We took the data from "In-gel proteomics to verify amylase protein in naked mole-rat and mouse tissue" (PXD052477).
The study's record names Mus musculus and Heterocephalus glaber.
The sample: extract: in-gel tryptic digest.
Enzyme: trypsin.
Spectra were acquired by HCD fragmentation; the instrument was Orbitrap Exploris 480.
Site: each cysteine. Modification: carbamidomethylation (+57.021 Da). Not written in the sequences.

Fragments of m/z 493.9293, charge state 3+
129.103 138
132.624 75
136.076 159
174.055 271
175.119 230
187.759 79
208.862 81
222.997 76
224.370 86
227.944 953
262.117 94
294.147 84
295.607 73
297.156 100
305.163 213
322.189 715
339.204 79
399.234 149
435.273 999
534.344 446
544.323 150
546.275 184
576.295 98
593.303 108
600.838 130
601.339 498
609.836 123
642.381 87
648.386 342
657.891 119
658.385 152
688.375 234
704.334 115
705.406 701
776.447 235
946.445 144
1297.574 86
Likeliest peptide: AW(+3.99)KADQAGNVIFR
Confidence: 0.90
Competing matches: none in contention
PTMs: oxidation to kynurenine on W2
Molecular formula: C66H102N20O19
Calculated mass: 1478.7630 Da
Bond coverage: 8 of 12
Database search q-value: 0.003
Precursor neutral mass: 1478.766 Da
Peak labels:
435.273 y3
322.189 y2
705.406 y6
534.344 y4
648.386 y5
776.447 y7
688.375 y6-NH3
175.119 y1
305.163 y2-NH3
946.445 b9
600.838 y11-H2O 2+
609.836 y11 2+
704.334 b6
262.117 b2